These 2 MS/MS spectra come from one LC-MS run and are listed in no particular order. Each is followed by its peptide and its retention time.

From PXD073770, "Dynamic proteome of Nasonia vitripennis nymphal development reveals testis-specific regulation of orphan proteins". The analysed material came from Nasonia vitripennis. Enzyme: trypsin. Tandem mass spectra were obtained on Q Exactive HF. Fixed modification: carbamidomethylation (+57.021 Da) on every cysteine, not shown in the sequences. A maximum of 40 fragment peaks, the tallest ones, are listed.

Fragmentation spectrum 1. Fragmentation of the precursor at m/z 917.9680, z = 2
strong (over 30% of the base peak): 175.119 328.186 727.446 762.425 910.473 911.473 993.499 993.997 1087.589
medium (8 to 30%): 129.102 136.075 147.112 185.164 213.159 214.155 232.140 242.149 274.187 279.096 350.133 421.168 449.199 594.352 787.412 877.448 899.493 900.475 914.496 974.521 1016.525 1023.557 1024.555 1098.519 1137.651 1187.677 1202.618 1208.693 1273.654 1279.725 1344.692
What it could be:
1. IVDYAADPLN[+0.9840]GFNAVVR	confident, 98%
Fragment annotation: 136.075 is immonium Y, 175.119 is y1, 185.164 is a2, 213.159 is b2, 274.187 is y2, 328.186 is b3, 350.133 is int. DYA, 449.199 is int. VDYA, 762.425 is y7, 877.448 is y8, 1087.589 is y10, 1202.618 is y11, 1273.654 is y12, 1344.692 is y13
Elution time: 82.2 minutes

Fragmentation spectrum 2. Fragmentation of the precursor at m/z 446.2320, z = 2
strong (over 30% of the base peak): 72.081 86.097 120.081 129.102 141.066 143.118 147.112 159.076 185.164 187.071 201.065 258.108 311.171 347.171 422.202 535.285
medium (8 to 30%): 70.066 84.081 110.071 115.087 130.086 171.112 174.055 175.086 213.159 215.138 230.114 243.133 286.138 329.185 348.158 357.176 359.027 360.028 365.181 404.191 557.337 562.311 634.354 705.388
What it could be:
1. ADAVIGW[+31.9898]K	probable, 90%
Fragment annotation: 72.081 is immonium V, 84.081 is immonium K-NH3, 86.097 is immonium L/I, 129.102 is y1-H2O, 130.086 is y1-NH3, 143.118 is int. AV-CO, 147.112 is y1, 159.076 is a2, 171.112 is int. AV, 185.164 is int. VI-CO, 187.071 is b2, 213.159 is int. VI, 230.114 is a3, 258.108 is b3, 286.138 is int. DAV, 347.171 is y2-H2O, 348.158 is y2-NH3, 357.176 is b4, 365.181 is y2, 404.191 is y3-H2O, 422.202 is y3, 535.285 is y4, 634.354 is y5, 705.388 is y6
Elution time: 46.2 minutes